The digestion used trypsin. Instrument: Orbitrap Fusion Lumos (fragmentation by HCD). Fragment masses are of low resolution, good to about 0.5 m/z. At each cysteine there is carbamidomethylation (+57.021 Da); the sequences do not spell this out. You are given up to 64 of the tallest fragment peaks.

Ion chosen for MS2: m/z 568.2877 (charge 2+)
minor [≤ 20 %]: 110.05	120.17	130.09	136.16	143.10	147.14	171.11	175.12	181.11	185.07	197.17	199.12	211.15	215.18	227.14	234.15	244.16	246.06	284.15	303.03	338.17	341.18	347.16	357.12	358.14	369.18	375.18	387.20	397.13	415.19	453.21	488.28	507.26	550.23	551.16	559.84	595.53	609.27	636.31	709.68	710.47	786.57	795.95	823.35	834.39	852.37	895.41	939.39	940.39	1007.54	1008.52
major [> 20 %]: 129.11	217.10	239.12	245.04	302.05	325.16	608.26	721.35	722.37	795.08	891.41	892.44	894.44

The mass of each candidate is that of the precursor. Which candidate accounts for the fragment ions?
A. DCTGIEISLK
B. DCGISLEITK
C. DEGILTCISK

DEGILTCISK, labeled C. b and y ions matched to peaks: 2 for A, 2 for B and 11 for C.

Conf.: confident, 99%
Labelled peaks: 129.11 -> y1-H2O+ | 147.14 -> y1+ | 217.10 -> a2+ | 227.14 -> b2-H2O+ | 234.15 -> y2+ | 245.04 -> b2+ | 284.15 -> b3-H2O+ | 302.05 -> b3+ | 347.16 -> y3+ | 387.20 -> a4+ | 397.13 -> b4-H2O+ | 415.19 -> b4+ | 507.26 -> y4+ | 608.26 -> y5+ | 609.27 -> y5+ isotope | 721.35 -> y6+ | 722.37 -> y6+ isotope | 834.39 -> y7+ | 891.41 -> y8+ | 892.44 -> y8+ isotope